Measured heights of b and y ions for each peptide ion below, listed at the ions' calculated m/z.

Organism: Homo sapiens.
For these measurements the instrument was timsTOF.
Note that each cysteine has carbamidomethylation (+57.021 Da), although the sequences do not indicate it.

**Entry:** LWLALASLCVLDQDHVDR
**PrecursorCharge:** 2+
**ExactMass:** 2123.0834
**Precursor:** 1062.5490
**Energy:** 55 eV
Mass I(rel) assignment
300.171 0.56 b2
413.255 0.82 b3
484.292 0.46 b4
526.273 1.00 y4
641.300 0.52 y5
668.413 0.73 b6
769.359 0.95 y6
868.529 0.59 b8
997.470 0.68 y8
1096.538 0.49 y9
1240.712 0.61 b11
1256.569 0.71 y10
1369.653 0.23 y11
1527.722 0.29 y13

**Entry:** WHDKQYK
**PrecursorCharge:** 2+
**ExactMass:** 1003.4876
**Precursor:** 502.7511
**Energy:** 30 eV
Mass I(rel) assignment
310.176 0.51 y2
324.146 0.87 b2
439.172 0.28 b3
566.330 0.51 y4
567.267 0.77 b4
681.357 1.00 y5
695.326 0.68 b5
818.416 0.07 y6
858.389 0.49 b6

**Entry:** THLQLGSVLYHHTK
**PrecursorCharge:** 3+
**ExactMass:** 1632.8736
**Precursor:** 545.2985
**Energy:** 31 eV
Mass I(rel) assignment
239.114 0.62 b2
248.160 0.27 y2
343.174 0.09 y5^2+
385.219 0.52 y3
399.716 0.72 y6^2+
449.251 0.36 y7^2+
480.257 1.00 b4
492.767 0.50 y8^2+
521.277 0.46 y9^2+
522.278 0.34 y4
577.819 0.29 y10^2+
593.341 0.40 b5
625.338 0.28 b11^2+
650.362 0.23 b6
685.342 0.63 y5
693.867 0.26 b12^2+
698.391 0.32 y12^2+
737.394 0.33 b7
766.920 0.38 y13^2+
798.426 0.47 y6
836.462 0.16 b8
897.494 0.26 y7
949.547 0.34 b9
984.526 0.16 y8
1041.548 0.13 y9
1154.632 0.19 y10

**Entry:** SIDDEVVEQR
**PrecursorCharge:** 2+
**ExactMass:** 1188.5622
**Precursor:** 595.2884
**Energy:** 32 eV
Mass I(rel) assignment
303.178 0.45 y2
316.150 0.25 b3
431.177 0.34 b4
432.220 0.31 y3
531.289 1.00 y4
560.220 0.47 b5
630.357 0.96 y5
758.357 0.33 b7
759.400 0.20 y6
874.427 0.61 y7
989.453 0.78 y8

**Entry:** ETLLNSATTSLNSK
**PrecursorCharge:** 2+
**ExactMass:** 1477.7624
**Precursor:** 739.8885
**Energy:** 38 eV
Mass I(rel) assignment
231.098 0.26 b2
344.182 0.39 b3
348.188 0.30 y3
457.266 0.62 b4
461.272 0.25 y4
548.304 0.39 y5
571.309 0.36 b5
649.352 0.52 y6
658.341 0.73 b6
729.378 0.20 b7
750.399 0.61 y7
821.436 0.64 y8
830.425 0.16 b8
908.468 1.00 y9
1022.511 0.89 y10
1135.595 0.43 y11
1248.679 0.14 y12

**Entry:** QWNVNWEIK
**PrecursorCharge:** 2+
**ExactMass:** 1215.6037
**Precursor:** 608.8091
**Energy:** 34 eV
Mass I(rel) assignment
260.197 0.41 y2
315.145 0.09 b2
389.239 0.40 y3
528.257 0.08 b4
575.319 1.00 y4
642.299 0.56 b5
689.362 0.99 y5
788.430 0.58 y6
828.379 0.37 b6
902.473 0.77 y7
1070.505 0.27 b8

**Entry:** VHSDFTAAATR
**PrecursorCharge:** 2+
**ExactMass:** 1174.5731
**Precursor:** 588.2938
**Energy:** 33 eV
Mass I(rel) assignment
237.135 0.53 b2
324.167 0.25 b3
347.204 0.25 y3
439.194 0.28 b4
489.278 0.20 y5
586.262 0.13 b5
590.326 0.22 y6
737.394 0.24 y7
852.421 0.25 y8
939.453 1.00 y9

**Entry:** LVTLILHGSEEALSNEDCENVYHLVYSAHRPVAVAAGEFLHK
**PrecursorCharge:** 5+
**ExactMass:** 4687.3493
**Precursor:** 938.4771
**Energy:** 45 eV
Mass I(rel) assignment
284.172 0.24 y2
397.256 0.53 y3
427.292 0.64 b4
532.311 0.46 b10^2+
571.322 0.61 y11^2+
596.832 0.59 b11^2+
632.351 0.84 b12^2+
653.460 0.63 b6
697.899 1.00 y13^2+
730.388 0.17 y6
732.409 0.50 b14^2+
801.425 0.32 y7
872.462 0.33 y8
911.465 0.35 b17^2+
926.995 0.85 y17^2+
934.572 0.68 b9
976.529 0.49 y18^2+
1033.071 0.50 y19^2+
1063.615 0.14 b10
1192.657 0.07 b11
1263.694 0.42 b12
1463.810 0.20 b14